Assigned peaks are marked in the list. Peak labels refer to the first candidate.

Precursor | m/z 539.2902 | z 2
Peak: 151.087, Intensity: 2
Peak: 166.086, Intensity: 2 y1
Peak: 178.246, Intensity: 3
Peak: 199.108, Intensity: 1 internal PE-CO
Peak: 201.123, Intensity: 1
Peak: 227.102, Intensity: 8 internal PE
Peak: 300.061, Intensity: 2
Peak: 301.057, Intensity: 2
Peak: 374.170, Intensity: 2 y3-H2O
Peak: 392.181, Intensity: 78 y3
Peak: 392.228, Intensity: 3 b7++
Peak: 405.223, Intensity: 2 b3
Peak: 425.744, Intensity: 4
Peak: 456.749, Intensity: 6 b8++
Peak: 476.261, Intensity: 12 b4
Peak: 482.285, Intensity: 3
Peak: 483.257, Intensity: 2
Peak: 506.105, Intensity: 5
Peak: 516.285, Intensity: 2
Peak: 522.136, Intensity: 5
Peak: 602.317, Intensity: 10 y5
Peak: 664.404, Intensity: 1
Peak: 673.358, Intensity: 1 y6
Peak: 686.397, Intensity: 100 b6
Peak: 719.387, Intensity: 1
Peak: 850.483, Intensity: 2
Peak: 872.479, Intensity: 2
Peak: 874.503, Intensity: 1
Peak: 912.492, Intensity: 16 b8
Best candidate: RTFAPLPEF (confidence 0.99)
PTMs: none | Precursor error: +0.3 ppm | Intensity explained: 86% | Bonds covered: 5 of 8 | From protein: E3 ubiquitin-protein ligase TRIM33 (TRIM33, Q9UPN9) | Residues: 1084-1092 | Order not fixed by the main ion series: R1-F3, P5-L6

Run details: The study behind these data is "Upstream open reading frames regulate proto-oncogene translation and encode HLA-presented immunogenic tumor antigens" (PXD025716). The biological source of the sample is Homo sapiens. Sample details: material: CD34-enriched hematopoietic progenitor cells from mobilized blood; clinical group: benign (no hematological malignancy); extract: HLA class I peptides (W6/32 immunoaffinity); method: nano-LC-MS/MS, Orbitrap Fusion Lumos, CID, positive. The peptides were measured without protease digestion. MS/MS fragmentation: CID.